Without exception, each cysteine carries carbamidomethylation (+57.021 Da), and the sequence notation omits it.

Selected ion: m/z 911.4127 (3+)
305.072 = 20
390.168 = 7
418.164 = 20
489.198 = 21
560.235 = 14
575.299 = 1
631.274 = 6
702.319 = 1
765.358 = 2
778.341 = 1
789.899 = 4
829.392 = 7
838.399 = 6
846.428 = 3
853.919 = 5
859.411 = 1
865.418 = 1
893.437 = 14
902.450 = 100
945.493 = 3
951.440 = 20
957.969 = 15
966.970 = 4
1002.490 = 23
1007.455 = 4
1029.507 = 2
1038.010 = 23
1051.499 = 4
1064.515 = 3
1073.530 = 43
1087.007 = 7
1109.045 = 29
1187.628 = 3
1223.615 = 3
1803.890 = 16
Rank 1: [+42.0106]-M[+15.9949]DLAAAAEPGAGS[+79.9663]QHLEVRDEVAEK (0.99)
Mods: acetylation on the N-terminus, oxidation on M1 and phosphorylation on S13
Formula: C110H179N32O45PS
Theoretical neutral mass: 2731.2160 Da
Error: +0.1 ppm
Intensity explained: 84%
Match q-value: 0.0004
From protein: DNA replication licensing factor MCM6 (MCM6, Q14566)
Residues: 1-25
Organism: Homo sapiens
Neutral mass: 2731.216 Da
Fragment ions: 390.17 a3 | 418.16 b3 | 489.20 b4 | 560.24 b5 | 575.30 y5 | 631.27 b6 | 702.32 b7 | 789.90 y14-H3PO4++ | 829.39 y7-NH3 | 846.43 y7 | 853.92 y16-H3PO4++ | 902.45 y17-H3PO4++ | 945.49 y8 | 951.44 y17++ | 966.97 y18-H3PO4++ | 1002.49 y19-H3PO4++ | 1007.46 y18-NH3++ | 1038.01 y20-H3PO4++ | 1051.50 y19++ | 1073.53 y21-H3PO4++ | 1087.01 y20++ | 1109.05 y22-H3PO4++ | 1187.63 y10 | 1803.89 y17-H3PO4

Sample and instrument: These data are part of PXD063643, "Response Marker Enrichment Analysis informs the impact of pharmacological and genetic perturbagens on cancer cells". Sample origin: Homo sapiens. Conditions of this sample: strain: HL-60; material: acute myeloid leukaemia cell line cells; health: acute myeloid leukaemia; treatment: cytarabine; dose: 2 µM; time: 2 h; extract: phosphopeptide enrichment (TiO2). Digestion enzyme: trypsin. Data acquired on Q Exactive.